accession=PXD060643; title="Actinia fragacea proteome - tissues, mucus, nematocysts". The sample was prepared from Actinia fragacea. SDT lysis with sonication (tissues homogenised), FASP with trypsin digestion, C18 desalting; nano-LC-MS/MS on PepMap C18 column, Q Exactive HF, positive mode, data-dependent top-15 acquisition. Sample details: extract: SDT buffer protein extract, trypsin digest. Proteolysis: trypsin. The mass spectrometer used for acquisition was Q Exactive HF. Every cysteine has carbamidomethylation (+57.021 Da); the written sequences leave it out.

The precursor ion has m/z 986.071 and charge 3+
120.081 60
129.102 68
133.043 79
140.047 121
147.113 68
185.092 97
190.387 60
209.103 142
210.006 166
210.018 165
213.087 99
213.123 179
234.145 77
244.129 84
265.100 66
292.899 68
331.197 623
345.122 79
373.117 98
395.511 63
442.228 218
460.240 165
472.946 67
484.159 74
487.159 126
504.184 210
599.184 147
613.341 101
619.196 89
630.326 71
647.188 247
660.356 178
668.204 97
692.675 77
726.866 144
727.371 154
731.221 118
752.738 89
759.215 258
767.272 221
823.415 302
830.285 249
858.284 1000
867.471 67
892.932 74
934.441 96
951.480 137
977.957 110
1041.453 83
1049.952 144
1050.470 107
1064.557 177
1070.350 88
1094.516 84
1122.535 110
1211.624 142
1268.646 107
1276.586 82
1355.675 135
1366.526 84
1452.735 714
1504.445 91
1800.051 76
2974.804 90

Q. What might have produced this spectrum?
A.
1. AHDCDCVPDCNCPSGFLQYSIEPSK [99%]

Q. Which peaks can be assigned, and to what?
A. 147.113 -> y1 +K; 234.145 -> y2 +S; 331.197 -> y3 +P; 460.240 -> y4 +E; 660.356 -> y6 +SI; 823.415 -> y7 +Y; 951.480 -> y8 +Q; 1064.557 -> y9 +L; 1211.624 -> y10 +F; 1268.646 -> y11 +G; 1355.675 -> y12 +S; 1452.735 -> y13 +P; 726.866 -> y13++; 1049.952 -> y18++; 209.103 -> b2 +AH; 484.159 -> b4 +DC; 599.184 -> b5 +D; 759.215 -> b6 +C; 858.284 -> b7 +V; 1070.350 -> b9 +PD; 1504.445 -> b12 +CNC; 752.738 -> b12++; 129.102 -> y1-H2O; 442.228 -> y4-H2O; 934.441 -> y8-NH3; 1041.453 -> y18-NH3++; 731.221 -> a6; 830.285 -> a7; 185.092 -> int. PS; 213.087 -> int. PD; 345.122 -> int. CPS; 373.117 -> int. PDC; 487.159 -> int. PDCN; 630.326 -> int. PSGFLQ; 647.188 -> int. PDCNC; 120.081 -> imm. F; 133.043 -> imm. C(cam); 727.371 -> y13++ isotope

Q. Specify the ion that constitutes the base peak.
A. The peak at m/z 858.284 is the ion b7, which here means the first 7 residues (AHDCDCV), charge 1+.

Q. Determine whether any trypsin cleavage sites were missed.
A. No site was missed.

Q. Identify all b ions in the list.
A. b2, b4, b5, b6, b7, b9 and b12.